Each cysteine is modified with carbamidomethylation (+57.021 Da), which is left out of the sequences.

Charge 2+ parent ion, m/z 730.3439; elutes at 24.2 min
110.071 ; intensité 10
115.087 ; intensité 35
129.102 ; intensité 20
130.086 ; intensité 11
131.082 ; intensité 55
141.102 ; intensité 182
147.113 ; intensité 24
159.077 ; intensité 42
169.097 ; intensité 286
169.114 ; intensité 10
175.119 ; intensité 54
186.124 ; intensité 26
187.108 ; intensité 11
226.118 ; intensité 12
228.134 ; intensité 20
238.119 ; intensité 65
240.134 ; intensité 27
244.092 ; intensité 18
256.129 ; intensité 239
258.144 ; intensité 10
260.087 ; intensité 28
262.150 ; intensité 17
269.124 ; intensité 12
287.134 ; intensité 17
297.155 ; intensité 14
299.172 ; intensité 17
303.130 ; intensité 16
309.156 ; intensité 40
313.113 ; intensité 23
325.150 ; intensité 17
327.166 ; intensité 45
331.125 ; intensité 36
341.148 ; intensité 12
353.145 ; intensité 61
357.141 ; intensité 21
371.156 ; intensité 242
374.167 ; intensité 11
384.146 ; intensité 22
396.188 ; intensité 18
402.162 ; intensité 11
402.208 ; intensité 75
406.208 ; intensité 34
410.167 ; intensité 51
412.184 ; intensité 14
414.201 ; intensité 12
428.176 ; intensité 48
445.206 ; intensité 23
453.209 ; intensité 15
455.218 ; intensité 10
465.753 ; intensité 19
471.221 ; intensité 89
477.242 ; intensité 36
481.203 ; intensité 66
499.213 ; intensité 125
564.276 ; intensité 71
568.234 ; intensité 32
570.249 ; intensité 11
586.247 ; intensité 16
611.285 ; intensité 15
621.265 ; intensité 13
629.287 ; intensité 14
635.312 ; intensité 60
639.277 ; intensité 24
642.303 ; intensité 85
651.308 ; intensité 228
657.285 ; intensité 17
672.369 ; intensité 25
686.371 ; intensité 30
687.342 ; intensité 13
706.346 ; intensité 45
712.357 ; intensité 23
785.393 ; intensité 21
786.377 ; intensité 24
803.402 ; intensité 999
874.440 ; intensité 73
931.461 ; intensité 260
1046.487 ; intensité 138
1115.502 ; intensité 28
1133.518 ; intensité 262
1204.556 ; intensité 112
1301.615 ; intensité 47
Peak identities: 803.402 -> y9; 169.097 -> int. AP; 1133.518 -> y13; 931.461 -> y11; 371.156 -> int. PASD; 256.129 -> b3; 651.308 -> y15++; 141.102 -> int. AP-CO; 1046.487 -> y12; 499.213 -> int. PASDGA; 1204.556 -> y14; 642.303 -> y15-H2O++; 402.208 -> y9++; 874.440 -> y10; 564.276 -> y6; 238.119 -> b3-H2O; 635.312 -> y7; 131.082 -> a2; 175.119 -> y1; 428.176 -> int. PASDG; 1301.615 -> y15; 706.346 -> y8; 327.166 -> b4; 159.077 -> b2; 309.156 -> b4-H2O; 331.125 -> int. ASDG; 477.242 -> y5; 406.208 -> y4; 568.234 -> b7-H2O; 260.087 -> int. SDG; 1115.502 -> y13-H2O; 240.134 -> int. APA; 786.377 -> y9-NH3; 639.277 -> b8-H2O; 785.393 -> y9-H2O; 228.134 -> a3; 396.188 -> b5-H2O; 244.092 -> int. DGA; 299.172 -> a4; 287.134 -> int. ASAG; 657.285 -> b8; 262.150 -> y2; 303.130 -> int. SAGS; 586.247 -> b7; 297.155 -> int. GAPA; 629.287 -> a8; 226.118 -> int. GAP; 414.201 -> b5; 341.148 -> int. DGAP
Peptide candidates:
1. SAPASDGAPAASAGSSR (prob. 99%)
Modified residues: none | Chemical formula: C57H94N20O25 | Calculated mass: 1458.6699 Da | Precursor error: +2.3 ppm | Cleavages seen: 14 of 16 | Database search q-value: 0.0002 | From protein: Protein LSM14 homolog car-1 (car-1, Q9XW17) | Position in protein: 103-119 | Protein's organism: Caenorhabditis elegans

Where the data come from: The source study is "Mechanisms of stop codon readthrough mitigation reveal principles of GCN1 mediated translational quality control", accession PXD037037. Organisms in this study: Caenorhabditis elegans and Homo sapiens. Proteolysis: trypsin. The instrument in this experiment was Q Exactive HF; ions were fragmented by HCD.